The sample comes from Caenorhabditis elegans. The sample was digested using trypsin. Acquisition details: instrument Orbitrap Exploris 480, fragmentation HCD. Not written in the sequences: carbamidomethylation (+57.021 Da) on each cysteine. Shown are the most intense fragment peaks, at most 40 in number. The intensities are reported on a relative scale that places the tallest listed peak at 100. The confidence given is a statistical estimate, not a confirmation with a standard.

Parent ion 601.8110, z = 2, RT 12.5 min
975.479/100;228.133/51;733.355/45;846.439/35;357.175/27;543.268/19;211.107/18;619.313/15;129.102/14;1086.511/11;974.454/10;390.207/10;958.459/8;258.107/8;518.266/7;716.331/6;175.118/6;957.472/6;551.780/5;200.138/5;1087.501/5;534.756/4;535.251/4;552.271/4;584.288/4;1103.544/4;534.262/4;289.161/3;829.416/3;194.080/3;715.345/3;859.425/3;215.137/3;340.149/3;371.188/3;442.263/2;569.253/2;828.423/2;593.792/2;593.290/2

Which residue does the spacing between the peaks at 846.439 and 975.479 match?
Taking the difference yields 129.040, in agreement with glutamate (E), residue mass 129.043.

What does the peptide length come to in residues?
Number of residues: 10.

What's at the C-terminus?
Residue: arginine (R).

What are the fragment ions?
175.118 is y1; 289.161 is y2; 390.207 is y3; 518.266 is y4; 619.313 is y5; 733.355 is y6; 846.439 is y7; 975.479 is y8; 1103.544 is y9; 552.271 is y9++; 228.133 is b2; 357.175 is b3; 715.345 is y6-H2O; 716.331 is y6-NH3; 828.423 is y7-H2O; 829.416 is y7-NH3; 957.472 is y8-H2O; 958.459 is y8-NH3; 1086.511 is y9-NH3; 543.268 is y9-H2O++; 211.107 is b2-NH3; 340.149 is b3-NH3; 200.138 is a2; 593.290 is parent-NH3++; 258.107 is internal QE; 371.188 is internal QEI; 593.792 is parent-NH3++ iso1

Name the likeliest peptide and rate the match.
* VQEINTQTNR (99%)